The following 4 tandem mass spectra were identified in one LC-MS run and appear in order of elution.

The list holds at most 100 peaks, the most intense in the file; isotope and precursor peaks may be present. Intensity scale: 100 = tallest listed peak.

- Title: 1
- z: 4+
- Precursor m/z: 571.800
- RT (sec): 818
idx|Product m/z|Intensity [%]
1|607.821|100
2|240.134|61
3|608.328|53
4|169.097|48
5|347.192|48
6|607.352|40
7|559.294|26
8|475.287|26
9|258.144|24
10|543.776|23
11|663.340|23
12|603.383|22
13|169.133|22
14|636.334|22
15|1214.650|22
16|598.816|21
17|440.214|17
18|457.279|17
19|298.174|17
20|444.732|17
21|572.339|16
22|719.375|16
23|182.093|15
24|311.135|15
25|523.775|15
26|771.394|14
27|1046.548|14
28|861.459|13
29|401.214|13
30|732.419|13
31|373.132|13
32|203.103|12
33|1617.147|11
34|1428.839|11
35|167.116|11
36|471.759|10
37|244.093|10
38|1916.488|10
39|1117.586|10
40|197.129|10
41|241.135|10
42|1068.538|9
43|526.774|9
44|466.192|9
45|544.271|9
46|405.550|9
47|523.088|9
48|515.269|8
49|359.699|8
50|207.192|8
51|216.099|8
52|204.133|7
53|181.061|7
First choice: QAEKPVTTSQPAANEEKKAEK (prob. 0.90)
Fragment ions:
347.192: y3
475.287: y4
603.383: y5
732.419: y6
861.459: y7
1046.548: y9
523.775: y9(2+)
1117.586: y10
559.294: y10(2+)
607.821: y11(2+)
405.550: y11(3+)
719.375: y20(3+)
258.144: y2-H2O
457.279: y4-H2O
515.269: y9-NH3(2+)
598.816: y11-H2O(2+)
663.340: y12-NH3(2+)
182.093: b2-H2O
311.135: b3-H2O
440.214: b4-NH3
636.334: b6-NH3
526.774: b10-H2O(2+)
169.097: int(PA)
169.133: int(PV-CO)
197.129: int(PV)
203.103: int(TT)
216.099: int(SQ)
240.134: int(PAA)
244.093: int(NE)
298.174: int(PVT)
373.132: int(NEE)
241.135: int(PAA)+i

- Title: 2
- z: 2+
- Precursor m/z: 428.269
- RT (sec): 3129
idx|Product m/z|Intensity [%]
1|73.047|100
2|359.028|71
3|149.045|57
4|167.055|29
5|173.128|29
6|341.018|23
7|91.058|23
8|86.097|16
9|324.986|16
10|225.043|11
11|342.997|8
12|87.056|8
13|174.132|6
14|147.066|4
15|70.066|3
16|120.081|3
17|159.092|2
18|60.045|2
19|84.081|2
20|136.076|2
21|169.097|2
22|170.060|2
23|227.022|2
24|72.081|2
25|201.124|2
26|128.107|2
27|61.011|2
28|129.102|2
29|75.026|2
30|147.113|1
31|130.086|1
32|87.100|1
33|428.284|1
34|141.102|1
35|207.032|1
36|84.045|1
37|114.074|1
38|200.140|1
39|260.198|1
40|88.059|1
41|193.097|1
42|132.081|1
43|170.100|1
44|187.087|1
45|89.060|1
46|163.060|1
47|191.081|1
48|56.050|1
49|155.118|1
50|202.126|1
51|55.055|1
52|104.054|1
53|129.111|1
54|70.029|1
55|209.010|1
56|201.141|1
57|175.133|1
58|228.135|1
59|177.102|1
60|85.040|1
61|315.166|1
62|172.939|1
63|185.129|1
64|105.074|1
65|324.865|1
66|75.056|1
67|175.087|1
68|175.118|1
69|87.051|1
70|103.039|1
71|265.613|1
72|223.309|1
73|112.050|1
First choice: SLNIPALK (prob. 0.85)
Fragment ions:
147.113: y1
260.198: y2
201.124: b2
315.166: b3
129.102: y1-H2O
130.086: y1-NH3
60.045: a1
173.128: a2
70.066: imm. P
84.081: imm. K-NH3
86.097: imm. L/I
87.056: imm. N
87.100: imm. L/I+i
88.059: imm. N+i
174.132: a2+i
202.126: b2+i

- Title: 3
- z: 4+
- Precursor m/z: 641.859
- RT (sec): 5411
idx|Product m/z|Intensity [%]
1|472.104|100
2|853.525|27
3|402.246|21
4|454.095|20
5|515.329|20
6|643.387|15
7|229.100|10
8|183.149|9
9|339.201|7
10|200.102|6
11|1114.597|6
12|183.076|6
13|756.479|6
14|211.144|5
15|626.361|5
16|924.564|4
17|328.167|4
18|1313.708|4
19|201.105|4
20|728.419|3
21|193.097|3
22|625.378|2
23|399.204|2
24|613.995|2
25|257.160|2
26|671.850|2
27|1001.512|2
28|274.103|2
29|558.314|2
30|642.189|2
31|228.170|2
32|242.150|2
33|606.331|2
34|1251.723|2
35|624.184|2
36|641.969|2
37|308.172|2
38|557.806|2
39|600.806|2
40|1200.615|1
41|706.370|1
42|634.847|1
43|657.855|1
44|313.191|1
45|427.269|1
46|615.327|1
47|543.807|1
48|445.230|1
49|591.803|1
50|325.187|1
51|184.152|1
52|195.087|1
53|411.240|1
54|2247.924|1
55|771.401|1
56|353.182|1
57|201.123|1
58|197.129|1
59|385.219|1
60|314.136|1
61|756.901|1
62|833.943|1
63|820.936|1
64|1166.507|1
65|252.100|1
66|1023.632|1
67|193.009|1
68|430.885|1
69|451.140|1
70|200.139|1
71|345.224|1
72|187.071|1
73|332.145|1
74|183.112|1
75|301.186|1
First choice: AQSGELGILHGHIPMVAPLQIGAVR (prob. 0.90)
Fragment ions:
345.224: y3
402.246: y4
515.329: y5
756.479: y7
853.525: y8
427.269: y8(2+)
924.564: y9
1023.632: y10
1251.723: y12
626.361: y12(2+)
200.102: b2
1200.615: b12
600.806: b12(2+)
1313.708: b13
771.401: b15(2+)
820.936: b16(2+)
257.160: y2-NH3
385.219: y4-NH3
183.076: b2-NH3
591.803: b12-H2O(2+)
242.150: int(IGA)
274.103: int(SGE)
308.172: int(LHG)
328.167: int(PMV)
332.145: int(HGH)
339.201: int(PLQ)
399.204: int(PMVA)
445.230: int(LHGH)

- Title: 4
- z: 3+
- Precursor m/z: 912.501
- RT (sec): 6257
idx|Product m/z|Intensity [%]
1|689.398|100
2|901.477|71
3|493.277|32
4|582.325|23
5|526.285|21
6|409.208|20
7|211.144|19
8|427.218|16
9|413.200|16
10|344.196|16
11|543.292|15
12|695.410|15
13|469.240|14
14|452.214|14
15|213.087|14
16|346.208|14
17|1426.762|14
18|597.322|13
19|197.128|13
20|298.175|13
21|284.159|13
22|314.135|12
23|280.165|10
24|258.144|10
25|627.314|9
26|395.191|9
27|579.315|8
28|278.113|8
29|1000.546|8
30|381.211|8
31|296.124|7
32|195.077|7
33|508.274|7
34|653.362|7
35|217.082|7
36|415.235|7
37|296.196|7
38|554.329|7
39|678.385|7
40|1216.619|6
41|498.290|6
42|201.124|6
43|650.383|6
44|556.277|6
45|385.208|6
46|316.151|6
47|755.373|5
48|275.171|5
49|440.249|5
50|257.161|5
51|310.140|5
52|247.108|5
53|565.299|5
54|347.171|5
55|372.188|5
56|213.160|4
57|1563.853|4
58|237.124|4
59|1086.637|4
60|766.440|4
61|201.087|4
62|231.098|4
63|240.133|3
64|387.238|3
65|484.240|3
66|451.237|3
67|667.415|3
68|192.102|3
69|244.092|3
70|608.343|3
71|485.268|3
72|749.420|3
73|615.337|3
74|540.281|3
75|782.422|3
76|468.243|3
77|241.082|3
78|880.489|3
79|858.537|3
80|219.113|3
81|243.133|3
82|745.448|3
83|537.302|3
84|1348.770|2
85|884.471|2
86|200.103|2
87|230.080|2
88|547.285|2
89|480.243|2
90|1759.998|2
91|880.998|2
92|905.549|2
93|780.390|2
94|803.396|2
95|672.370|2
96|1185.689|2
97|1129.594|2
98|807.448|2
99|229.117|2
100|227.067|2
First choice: ETTVLAPLSGNILPISEVPDPVFAQK (prob. 0.90)
Fragment ions:
275.171: y2
346.208: y3
493.277: y4
689.398: y6
901.477: y8
451.237: y8(2+)
1000.546: y9
1129.594: y10
565.299: y10(2+)
1216.619: y11
1426.762: y13
231.098: b2
615.337: b6
257.161: y2-H2O
258.144: y2-NH3
672.370: y6-NH3
213.087: b2-H2O
314.135: b3-H2O
413.200: b4-H2O
526.285: b5-H2O
597.322: b6-H2O
197.128: int(VP)
200.103: int(AQ)
201.124: int(TV)
211.144: int(PL)
213.160: int(VL)
217.082: int(SE)
219.113: int(FA)
229.117: int(EV)
280.165: int(PLS-H2O)
298.175: int(PLS)
310.140: int(PDP)
316.151: int(SEV)
344.196: int(PVF)
347.171: int(FAQ)
372.188: int(LSGN)
409.208: int(VPDP)
415.235: int(PVFA)
427.218: int(PISE)
469.240: int(PLSGN)
543.292: int(PVFAQ)
556.277: int(PDPVF)
582.325: int(PLSGNI)
627.314: int(PDPVFA)

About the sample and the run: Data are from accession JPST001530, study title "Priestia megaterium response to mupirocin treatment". Biological source: Priestia megaterium NBRC 15308 = ATCC 14581. Sample conditions: strain: NBRC 15308 (ATCC 14581). Proteolytic enzyme: trypsin. The measurements were made on Q Exactive.